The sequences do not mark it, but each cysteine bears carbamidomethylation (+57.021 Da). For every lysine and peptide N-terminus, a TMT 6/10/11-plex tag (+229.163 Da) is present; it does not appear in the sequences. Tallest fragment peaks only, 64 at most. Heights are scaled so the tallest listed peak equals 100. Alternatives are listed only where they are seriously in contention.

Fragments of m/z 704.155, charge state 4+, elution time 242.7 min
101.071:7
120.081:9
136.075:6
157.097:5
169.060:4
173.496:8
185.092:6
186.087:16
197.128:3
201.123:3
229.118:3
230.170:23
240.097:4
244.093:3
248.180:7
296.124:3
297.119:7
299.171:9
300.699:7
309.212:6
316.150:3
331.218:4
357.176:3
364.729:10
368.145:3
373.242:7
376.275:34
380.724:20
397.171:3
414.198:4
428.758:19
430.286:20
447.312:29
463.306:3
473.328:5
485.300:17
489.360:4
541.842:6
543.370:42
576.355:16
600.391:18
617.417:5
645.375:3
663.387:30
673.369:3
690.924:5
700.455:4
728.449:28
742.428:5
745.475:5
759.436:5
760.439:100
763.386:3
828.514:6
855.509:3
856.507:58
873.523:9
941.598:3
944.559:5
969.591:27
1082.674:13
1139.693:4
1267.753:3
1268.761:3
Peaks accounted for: y1 +K (376.275) | y2 +A (447.312) | y3 +E (576.355) | y4 +S (663.387) | y5 +P (760.439) | y5++ (380.724) | y6 +L (873.523) | y7 +A (944.559) | b1 +T (331.218) | b2 +V (430.286) | b3 +L (543.370) | b4 +G (600.391) | b5 +Q (728.449) | b6 +Q (856.507) | b7 +I (969.591) | b8 +L (1082.674) | b9 +G (1139.693) | b10 +Q (1267.753) | y4-H2O (645.375) | y5-H2O (742.428) | y6-H2O (855.509) | a5 (700.455) | a6 (828.514) | a7 (941.598) | internal PS-CO (157.097) | internal PS (185.092) | internal GQ (186.087) | internal SL (201.123) | internal LD (229.118) | internal LGQ (299.171) | internal LDS (316.150) | internal QLD (357.176) | internal GQLD (414.198) | imm. Q (101.071) | cleaved tag (230.170) | b10 13C (1268.761)
First choice: TVLGQQILGQLDSSSLALPSEAK
How sure: 0.99
Modifications: only the fixed ones; Formula: C118[13C]8H215N29[15N]2O40; Monoisotopic mass: 2812.5952 Da; Matched intensity: 77%; Bonds covered: 17 of 22; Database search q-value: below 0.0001; Measured neutral mass: 2812.591 Da; Order not fixed by the main ion series: L11-L16

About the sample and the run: Sample source (organism): Sus scrofa domesticus. Recorded for this sample: strain: Large White; material: myocardial tissue. The peptides come from proteins digested with trypsin. Run on Orbitrap Fusion, fragmented with HCD.